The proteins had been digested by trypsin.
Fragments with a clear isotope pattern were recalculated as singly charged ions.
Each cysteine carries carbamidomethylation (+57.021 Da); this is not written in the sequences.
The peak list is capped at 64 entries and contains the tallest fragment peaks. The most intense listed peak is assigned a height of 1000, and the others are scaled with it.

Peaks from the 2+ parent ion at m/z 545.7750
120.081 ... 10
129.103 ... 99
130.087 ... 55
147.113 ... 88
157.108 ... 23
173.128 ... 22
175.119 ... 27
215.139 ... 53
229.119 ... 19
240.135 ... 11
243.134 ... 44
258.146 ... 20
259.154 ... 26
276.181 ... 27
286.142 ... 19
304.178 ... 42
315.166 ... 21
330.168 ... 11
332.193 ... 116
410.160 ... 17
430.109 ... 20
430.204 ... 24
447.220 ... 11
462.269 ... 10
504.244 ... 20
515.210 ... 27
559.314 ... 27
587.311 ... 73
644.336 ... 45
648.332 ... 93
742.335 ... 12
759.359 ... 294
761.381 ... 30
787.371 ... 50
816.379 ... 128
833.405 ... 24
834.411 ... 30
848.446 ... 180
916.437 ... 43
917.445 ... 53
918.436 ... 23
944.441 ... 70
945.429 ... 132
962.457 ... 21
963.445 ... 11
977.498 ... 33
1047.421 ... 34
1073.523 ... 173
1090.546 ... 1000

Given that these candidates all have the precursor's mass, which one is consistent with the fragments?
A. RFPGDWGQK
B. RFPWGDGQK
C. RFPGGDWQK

B; RFPWGDGQK.

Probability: 99%
Peak annotations:
  147.113 y(1)
  332.193 y(3)
  447.220 y(4)
  504.244 y(5)
  787.371 y(7)
  304.178 b(2)
  587.311 b(4)
  644.336 b(5)
  759.359 b(6)
  816.379 b(7)
  944.441 b(8)
  129.103 y(1)-H2O
  130.087 y(1)-NH3
  258.146 y(2)-NH3
  315.166 y(3)-NH3
  916.437 y(8)-H2O
  742.335 b(6)-NH3
  276.181 a(2)
  559.314 a(4)
  1090.546 parent
  120.081 immonium F